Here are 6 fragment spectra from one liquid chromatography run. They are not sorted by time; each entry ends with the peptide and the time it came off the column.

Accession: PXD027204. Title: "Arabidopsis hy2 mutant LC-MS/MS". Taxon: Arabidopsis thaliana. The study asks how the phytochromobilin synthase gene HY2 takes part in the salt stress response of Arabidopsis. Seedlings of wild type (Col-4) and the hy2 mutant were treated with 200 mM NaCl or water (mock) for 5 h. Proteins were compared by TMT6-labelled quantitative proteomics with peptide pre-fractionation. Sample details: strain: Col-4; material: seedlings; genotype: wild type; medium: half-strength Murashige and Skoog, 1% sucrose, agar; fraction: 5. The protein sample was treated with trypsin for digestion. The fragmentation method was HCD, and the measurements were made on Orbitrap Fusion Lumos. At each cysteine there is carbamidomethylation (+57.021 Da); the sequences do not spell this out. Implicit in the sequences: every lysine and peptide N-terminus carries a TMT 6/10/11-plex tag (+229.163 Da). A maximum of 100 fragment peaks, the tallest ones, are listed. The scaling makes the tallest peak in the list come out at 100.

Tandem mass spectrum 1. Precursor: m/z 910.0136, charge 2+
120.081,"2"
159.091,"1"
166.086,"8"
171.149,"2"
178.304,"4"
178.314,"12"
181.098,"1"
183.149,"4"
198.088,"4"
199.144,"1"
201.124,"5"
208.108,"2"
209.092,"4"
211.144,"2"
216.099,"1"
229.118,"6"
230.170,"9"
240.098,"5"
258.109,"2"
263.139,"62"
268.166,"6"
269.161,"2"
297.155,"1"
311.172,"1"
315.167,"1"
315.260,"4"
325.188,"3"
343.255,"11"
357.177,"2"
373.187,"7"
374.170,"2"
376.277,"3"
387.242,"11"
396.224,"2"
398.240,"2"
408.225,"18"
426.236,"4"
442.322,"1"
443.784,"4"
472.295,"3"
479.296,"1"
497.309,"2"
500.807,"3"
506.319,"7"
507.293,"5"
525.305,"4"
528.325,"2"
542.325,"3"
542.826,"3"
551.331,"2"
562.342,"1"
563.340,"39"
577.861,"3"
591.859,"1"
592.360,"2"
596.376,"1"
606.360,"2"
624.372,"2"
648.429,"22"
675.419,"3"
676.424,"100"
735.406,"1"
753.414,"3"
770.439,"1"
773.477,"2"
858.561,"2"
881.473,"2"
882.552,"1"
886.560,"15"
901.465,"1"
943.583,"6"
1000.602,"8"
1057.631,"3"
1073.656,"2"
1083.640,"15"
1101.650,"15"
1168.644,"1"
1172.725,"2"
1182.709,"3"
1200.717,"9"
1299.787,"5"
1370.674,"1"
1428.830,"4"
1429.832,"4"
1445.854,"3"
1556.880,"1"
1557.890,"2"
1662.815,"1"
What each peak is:
- 166.086: y1 +F
- 263.139: y2 +P
- 343.255: b1 +I
- 506.319: b2 +Y
- 563.340: b3 +G
- 676.424: b4 +I
- 773.477: b5 +P
- 886.560: b6 +L
- 943.583: b7 +G
- 1000.602: b8 +G
- 1101.650: b9 +T
- 1200.717: b10 +V
- 1299.787: b11 +V
- 1428.830: b12 +E
- 1556.880: b13 +Q
- 373.187: y3-H2O
- 374.170: y3-NH3
- 1083.640: b9-H2O
- 1182.709: b10-H2O
- 315.260: a1
- 648.429: a4
- 858.561: a6
- 1073.656: a9
- 1172.725: a10
- 171.149: internal VV-CO
- 183.149: internal IP-CO
- 198.088: internal GGT-H2O
- 199.144: internal VV
- 201.124: internal TV
- 211.144: internal IP
- 216.099: internal GGT
- 229.118: internal VE
- 240.098: internal EQ-H2O
- 258.109: internal EQ
- 268.166: internal GIP
- 315.167: internal GGTV
- 325.188: internal PLGG
- 357.177: internal VEQ
- 426.236: internal PLGGT
- 525.305: internal PLGGTV
- 120.081: F immonium
- 230.170: whole tag
- 1429.832: b12 13C
- 1557.890: b13 13C
Hits:
#1 IYGIPLGGTVVEQPF - 99%
Elution time: 104.5 minutes

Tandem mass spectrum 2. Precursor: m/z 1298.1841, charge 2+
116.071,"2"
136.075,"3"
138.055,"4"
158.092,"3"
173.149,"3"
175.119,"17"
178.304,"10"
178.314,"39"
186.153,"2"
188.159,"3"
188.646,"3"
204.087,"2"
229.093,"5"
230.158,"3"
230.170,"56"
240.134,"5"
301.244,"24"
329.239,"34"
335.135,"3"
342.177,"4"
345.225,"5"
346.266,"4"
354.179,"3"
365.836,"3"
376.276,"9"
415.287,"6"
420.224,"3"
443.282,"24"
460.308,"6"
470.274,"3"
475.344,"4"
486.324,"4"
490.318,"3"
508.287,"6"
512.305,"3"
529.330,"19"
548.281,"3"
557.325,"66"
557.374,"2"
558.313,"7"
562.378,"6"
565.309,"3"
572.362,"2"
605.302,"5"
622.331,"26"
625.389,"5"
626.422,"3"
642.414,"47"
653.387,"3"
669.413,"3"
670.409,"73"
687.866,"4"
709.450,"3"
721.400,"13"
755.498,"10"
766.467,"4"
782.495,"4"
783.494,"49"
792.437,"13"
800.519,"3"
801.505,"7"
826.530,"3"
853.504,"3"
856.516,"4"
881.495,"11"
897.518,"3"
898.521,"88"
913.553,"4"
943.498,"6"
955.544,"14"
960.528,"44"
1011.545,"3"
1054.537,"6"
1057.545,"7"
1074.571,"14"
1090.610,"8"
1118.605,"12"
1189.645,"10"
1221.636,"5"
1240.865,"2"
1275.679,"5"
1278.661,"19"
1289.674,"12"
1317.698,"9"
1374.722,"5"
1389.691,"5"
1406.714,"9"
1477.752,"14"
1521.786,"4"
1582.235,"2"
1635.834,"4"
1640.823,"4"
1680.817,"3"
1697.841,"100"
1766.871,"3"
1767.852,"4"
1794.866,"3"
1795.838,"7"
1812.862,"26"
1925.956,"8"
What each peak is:
- 175.119: y1 +R
- 345.225: y3 +GL
- 508.287: y4 +Y
- 565.309: y5 +G
- 622.331: y6 +G
- 721.400: y7 +V
- 792.437: y8 +A
- 960.528: y10 +PA
- 1074.571: y11 +N
- 1221.636: y12 +F
- 1278.661: y13 +G
- 1406.714: y14 +Q
- 1477.752: y15 +A
- 1640.823: y16 +Y
- 1697.841: y17 +G
- 1812.862: y18 +N[Deamidated]
- 1925.956: y19 +L
- 329.239: b1 +V
- 443.282: b2 +N
- 557.325: b3 +N
- 670.409: b4 +L
- 783.494: b5 +L
- 898.521: b6 +N[Deamidated]
- 955.544: b7 +G
- 1118.605: b8 +Y
- 1189.645: b9 +A
- 1317.698: b10 +Q
- 1374.722: b11 +G
- 1521.786: b12 +F
- 1635.834: b13 +N
- 158.092: y1-NH3
- 548.281: y5-NH3
- 605.302: y6-NH3
- 943.498: y10-NH3
- 1057.545: y11-NH3
- 1389.691: y14-NH3
- 1680.817: y17-NH3
- 1795.838: y18-NH3
- 653.387: b4-NH3
- 766.467: b5-NH3
- 881.495: b6-NH3
- 301.244: a1
- 415.287: a2
- 529.330: a3
- 642.414: a4
- 755.498: a5
- 1090.610: a8
- 1289.674: parent-NH3++
- 229.093: internal NN
- 240.134: internal PAA
- 335.135: internal GGYG
- 342.177: internal NNL
- 354.179: internal NPAA
- 136.075: Y immonium
- 230.170: whole tag
Hits:
#1 VNNLLN[Deamidated]GYAQGFNPAAVGGYGLR - 99%
Elution time: 95.8 minutes

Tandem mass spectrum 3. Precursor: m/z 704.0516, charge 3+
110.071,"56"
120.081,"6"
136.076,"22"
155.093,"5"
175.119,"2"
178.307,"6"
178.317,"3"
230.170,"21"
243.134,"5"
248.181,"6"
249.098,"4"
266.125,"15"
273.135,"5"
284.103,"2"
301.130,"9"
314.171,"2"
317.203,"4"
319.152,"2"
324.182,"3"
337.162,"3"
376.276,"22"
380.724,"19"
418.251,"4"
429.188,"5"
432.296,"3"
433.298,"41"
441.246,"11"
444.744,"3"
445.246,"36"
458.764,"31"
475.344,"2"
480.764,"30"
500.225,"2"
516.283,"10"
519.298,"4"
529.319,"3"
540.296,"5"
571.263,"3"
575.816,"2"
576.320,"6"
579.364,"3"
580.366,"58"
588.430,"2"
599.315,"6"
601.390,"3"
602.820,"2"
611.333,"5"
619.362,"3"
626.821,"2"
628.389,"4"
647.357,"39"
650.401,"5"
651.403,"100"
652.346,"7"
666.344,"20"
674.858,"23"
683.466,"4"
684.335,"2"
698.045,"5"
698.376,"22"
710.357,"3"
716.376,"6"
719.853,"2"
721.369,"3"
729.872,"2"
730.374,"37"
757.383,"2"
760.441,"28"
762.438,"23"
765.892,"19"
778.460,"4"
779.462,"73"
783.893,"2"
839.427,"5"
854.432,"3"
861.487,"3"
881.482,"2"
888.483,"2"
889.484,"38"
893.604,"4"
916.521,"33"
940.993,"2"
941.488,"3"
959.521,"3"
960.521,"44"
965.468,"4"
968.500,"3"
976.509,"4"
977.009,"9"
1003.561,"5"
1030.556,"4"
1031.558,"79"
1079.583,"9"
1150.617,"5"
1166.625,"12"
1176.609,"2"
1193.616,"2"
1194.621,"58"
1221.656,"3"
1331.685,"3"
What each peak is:
- 376.276: y1 +K
- 433.298: y2 +G
- 580.366: y3 +F
- 651.403: y4 +A
- 779.462: y5 +Q
- 916.521: y6 +H
- 458.764: y6++
- 1079.583: y7 +Y
- 540.296: y7++
- 1150.617: y8 +A
- 575.816: y8++
- 1221.656: y9 +A
- 611.333: y9++
- 317.203: b1 +S
- 418.251: b2 +T
- 519.298: b3 +T
- 576.320: b4 +G
- 647.357: b5 +A
- 760.441: b6 +L
- 889.484: b7 +E
- 960.521: b8 +A
- 1031.558: b9 +A
- 1194.621: b10 +Y
- 1331.685: b11 +H
- 666.344: b11++
- 730.374: b12++ +Q
- 765.892: b13++ +A
- 839.427: b14++ +F
- 762.438: y5-NH3
- 602.820: y9-NH3++
- 1176.609: b10-H2O
- 721.369: b12-H2O++
- 757.383: b13-NH3++
- 619.362: a5
- 861.487: a7
- 1003.561: a9
- 1166.625: a10
- 698.045: parent-H2O+++
- 698.376: parent-NH3+++
- 243.134: internal LE
- 266.125: internal HQ
- 273.135: internal YH-CO
- 301.130: internal YH
- 314.171: internal ALE
- 337.162: internal HQA
- 429.188: internal YHQ
- 500.225: internal AYHQ
- 110.071: H immonium
- 120.081: F immonium
- 136.076: Y immonium
- 230.170: whole tag
Hits:
#1 STTGALEAAYHQAFGK - 99%
Elution time: 88.8 minutes

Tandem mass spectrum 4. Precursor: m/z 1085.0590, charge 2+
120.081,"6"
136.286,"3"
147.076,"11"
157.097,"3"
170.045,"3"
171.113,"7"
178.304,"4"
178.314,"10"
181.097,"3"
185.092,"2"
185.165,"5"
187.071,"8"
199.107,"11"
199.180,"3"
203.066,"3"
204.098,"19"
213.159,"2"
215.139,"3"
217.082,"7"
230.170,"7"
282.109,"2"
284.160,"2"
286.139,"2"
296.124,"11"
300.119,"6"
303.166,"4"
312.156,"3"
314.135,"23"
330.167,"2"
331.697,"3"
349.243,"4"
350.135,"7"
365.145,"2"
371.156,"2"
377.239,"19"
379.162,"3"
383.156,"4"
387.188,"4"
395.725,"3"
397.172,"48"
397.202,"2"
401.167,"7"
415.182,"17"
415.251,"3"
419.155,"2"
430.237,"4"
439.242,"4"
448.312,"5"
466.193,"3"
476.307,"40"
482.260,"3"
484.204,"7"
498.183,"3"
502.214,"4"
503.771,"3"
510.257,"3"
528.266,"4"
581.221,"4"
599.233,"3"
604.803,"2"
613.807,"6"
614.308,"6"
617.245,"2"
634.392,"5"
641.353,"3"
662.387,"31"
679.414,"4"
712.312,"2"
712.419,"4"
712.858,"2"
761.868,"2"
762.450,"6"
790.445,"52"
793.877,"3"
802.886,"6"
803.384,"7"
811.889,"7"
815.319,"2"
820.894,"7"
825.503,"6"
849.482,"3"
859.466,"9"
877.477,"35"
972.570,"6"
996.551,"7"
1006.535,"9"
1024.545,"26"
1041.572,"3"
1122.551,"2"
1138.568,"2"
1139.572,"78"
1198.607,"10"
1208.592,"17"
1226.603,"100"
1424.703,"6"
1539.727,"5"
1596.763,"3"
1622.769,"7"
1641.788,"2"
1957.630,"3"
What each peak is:
- 147.076: y1 +Q
- 204.098: y2 +G
- 303.166: y3 +V
- 377.239: b1 +F
- 476.307: b2 +V
- 662.387: b3 +W
- 790.445: b4 +Q
- 877.477: b5 +S
- 1024.545: b6 +F
- 1139.572: b7 +D
- 1226.603: b8 +S
- 1424.703: b10 +PT
- 1539.727: b11 +D
- 187.071: y2-NH3
- 286.139: y3-NH3
- 859.466: b5-H2O
- 1006.535: b6-H2O
- 1122.551: b7-NH3
- 1208.592: b8-H2O
- 1622.769: b12-H2O
- 349.243: a1
- 448.312: a2
- 634.392: a3
- 762.450: a4
- 849.482: a5
- 996.551: a6
- 1198.607: a8
- 157.097: internal VG
- 171.113: internal PT-CO
- 181.097: internal PT-H2O
- 185.092: internal SP
- 185.165: internal LV-CO
- 199.107: internal PT
- 203.066: internal DS
- 213.159: internal LV
- 215.139: internal TL
- 217.082: internal TD
- 282.109: internal DSP-H2O
- 296.124: internal PTD-H2O
- 300.119: internal DSP
- 312.156: internal DTL-H2O
- 314.135: internal PTD
- 330.167: internal DTL
- 350.135: internal SFD
- 401.167: internal DSPT
- 415.182: internal PTDT
- 528.266: internal PTDTL
- 641.353: internal PTDTLL
- 120.081: F immonium
- 230.170: whole tag
Hits:
#1 FVWQSFDSPTDTLLVGQ - 99%
Elution time: 108.9 minutes

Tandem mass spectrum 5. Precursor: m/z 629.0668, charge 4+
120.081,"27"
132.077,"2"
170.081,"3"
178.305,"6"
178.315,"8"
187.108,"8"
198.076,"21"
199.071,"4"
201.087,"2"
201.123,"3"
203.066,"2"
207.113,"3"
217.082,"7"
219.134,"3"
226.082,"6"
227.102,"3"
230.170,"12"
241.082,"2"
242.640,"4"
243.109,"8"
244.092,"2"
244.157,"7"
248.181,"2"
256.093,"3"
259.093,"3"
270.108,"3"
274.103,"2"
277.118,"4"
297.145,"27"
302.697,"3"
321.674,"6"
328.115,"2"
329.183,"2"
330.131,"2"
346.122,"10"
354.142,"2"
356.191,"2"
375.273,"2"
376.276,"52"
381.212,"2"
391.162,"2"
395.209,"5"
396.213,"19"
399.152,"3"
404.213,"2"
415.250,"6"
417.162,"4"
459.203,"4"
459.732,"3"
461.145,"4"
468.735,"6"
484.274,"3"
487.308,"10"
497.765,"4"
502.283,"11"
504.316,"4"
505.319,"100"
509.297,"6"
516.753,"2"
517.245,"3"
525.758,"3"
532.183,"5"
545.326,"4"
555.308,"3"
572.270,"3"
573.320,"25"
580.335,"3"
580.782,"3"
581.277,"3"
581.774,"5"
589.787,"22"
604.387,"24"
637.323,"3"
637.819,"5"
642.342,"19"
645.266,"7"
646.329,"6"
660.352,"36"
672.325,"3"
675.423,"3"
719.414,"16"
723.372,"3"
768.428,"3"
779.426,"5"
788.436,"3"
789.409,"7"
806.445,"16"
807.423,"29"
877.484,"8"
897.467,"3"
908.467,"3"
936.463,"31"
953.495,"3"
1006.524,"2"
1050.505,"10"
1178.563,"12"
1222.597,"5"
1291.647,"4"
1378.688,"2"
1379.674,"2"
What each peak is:
- 376.276: y1 +K
- 505.319: y2 +E
- 604.387: y3 +V
- 302.697: y3++
- 719.414: y4 +D
- 806.445: y5 +S
- 877.484: y6 +A
- 1006.524: y7 +E
- 1222.597: y9 +SE
- 415.250: b2 +NA
- 502.283: b3 +S
- 573.320: b4 +A
- 660.352: b5 +S
- 807.423: b6 +F
- 936.463: b7 +E
- 1050.505: b8 +N
- 1178.563: b9 +Q
- 1291.647: b10 +L
- 1378.688: b11 +S
- 487.308: y2-H2O
- 244.157: y2-H2O++
- 788.436: y5-H2O
- 395.209: y5-NH3++
- 723.372: y11-H2O++
- 484.274: b3-H2O
- 555.308: b4-H2O
- 642.342: b5-H2O
- 545.326: a4
- 779.426: a6
- 908.467: a7
- 199.071: internal SE-H2O
- 201.087: internal EA
- 201.123: internal LS
- 203.066: internal SD
- 217.082: internal SE
- 226.082: internal EN-H2O
- 241.082: internal EE-H2O
- 243.109: internal NQ
- 244.092: internal EN
- 256.093: internal ASD-H2O
- 259.093: internal EE
- 274.103: internal ASD
- 277.118: internal FE
- 328.115: internal SEE-H2O
- 329.183: internal QLS
- 330.131: internal EEA
- 346.122: internal SEE
- 356.191: internal NQL
- 391.162: internal FEN
- 417.162: internal SEEA
- 120.081: F immonium
- 230.170: whole tag
Hits:
#1 NASASFENQLSEEASDVEK - 99%
Elution time: 84.4 minutes

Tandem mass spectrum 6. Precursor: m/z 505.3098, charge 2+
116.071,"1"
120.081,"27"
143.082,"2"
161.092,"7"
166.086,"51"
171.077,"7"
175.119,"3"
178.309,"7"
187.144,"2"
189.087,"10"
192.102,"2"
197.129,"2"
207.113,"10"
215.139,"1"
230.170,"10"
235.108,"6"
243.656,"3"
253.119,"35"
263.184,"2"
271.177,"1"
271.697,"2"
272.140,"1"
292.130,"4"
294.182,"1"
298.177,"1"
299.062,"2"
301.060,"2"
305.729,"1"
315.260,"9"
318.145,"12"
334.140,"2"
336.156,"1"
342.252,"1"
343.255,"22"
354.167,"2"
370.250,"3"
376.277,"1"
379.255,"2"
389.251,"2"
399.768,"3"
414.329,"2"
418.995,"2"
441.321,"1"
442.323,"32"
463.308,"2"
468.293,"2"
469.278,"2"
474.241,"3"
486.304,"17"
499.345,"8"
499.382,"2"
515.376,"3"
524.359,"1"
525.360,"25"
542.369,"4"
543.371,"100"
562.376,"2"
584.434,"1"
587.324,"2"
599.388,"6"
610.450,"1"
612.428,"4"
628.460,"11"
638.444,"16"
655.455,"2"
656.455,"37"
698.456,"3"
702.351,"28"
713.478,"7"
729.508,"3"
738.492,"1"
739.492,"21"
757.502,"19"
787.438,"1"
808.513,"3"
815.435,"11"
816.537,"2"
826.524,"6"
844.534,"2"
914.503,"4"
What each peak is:
- 166.086: y1 +F
- 253.119: y2 +S
- 354.167: y3 +T
- 343.255: b1 +I
- 442.323: b2 +V
- 543.371: b3 +T
- 656.455: b4 +I
- 757.502: b5 +T
- 844.534: b6 +S
- 235.108: y2-H2O
- 336.156: y3-H2O
- 525.360: b3-H2O
- 638.444: b4-H2O
- 739.492: b5-H2O
- 826.524: b6-H2O
- 315.260: a1
- 414.329: a2
- 515.376: a3
- 628.460: a4
- 729.508: a5
- 816.537: a6
- 161.092: internal TS-CO
- 171.077: internal TS-H2O
- 187.144: internal TI-CO
- 189.087: internal TS
- 197.129: internal TI-H2O
- 215.139: internal TI
- 120.081: F immonium
- 230.170: whole tag
Hits:
#1 IVTITSF - 99%
Elution time: 92.7 minutes